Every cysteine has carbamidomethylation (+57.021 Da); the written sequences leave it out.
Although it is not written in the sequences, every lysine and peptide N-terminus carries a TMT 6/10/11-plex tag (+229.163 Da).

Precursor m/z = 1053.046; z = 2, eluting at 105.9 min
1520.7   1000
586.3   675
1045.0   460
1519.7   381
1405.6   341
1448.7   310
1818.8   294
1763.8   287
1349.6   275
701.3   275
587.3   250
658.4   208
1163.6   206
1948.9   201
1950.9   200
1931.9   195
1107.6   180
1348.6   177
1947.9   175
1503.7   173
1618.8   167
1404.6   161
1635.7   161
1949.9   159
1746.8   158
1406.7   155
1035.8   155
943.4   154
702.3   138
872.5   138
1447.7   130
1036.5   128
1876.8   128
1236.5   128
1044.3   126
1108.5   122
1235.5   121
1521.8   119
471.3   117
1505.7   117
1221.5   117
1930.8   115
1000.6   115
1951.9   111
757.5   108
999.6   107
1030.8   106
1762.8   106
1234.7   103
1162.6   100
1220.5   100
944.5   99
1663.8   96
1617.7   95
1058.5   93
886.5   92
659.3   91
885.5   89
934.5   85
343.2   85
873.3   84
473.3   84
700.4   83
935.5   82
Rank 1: IQDNNENYQVGLAELR
Certainty: confident, 99%
Formula: C87[13C]4H146N25[15N]O31
Calculated mass: 2104.0752 Da
Cleavages seen: 9 of 15
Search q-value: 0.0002
Precursor neutral mass: 2104.077 Da
Ions assigned: 343.2 -> b1, 471.3 -> b2, 586.3 -> b3, 587.3 -> b3 isotope, 658.4 -> y6, 659.3 -> y6 isotope, 700.4 -> b4, 757.5 -> y7, 885.5 -> y8, 943.4 -> b6, 944.5 -> b6 isotope, 1044.3 -> precursor-H2O++, 1045.0 -> precursor-NH3++, 1162.6 -> y10, 1220.5 -> b8, 1348.6 -> b9, 1405.6 -> y12, 1406.7 -> y12 isotope, 1447.7 -> b10, 1519.7 -> y13, 1617.7 -> b12 or y14-NH3, 1762.8 -> y15, 1930.8 -> b15

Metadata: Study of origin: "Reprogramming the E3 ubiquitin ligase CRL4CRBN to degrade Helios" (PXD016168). Sample species: Homo sapiens. Experimental condition: run type: fraction series; strain: Jurkat; material: cells; health: T-cell acute lymphoblastic leukemia cell line; time: 4 hours; tmt channels: vehicle (DMSO) x3, ALV1 1 µM, ALV2 1 µM; fraction: 5. Protein cleavage by trypsin. How were the spectra acquired? On Orbitrap Fusion Lumos, using CID. MS2 resolution: low (0.5 m/z tolerance).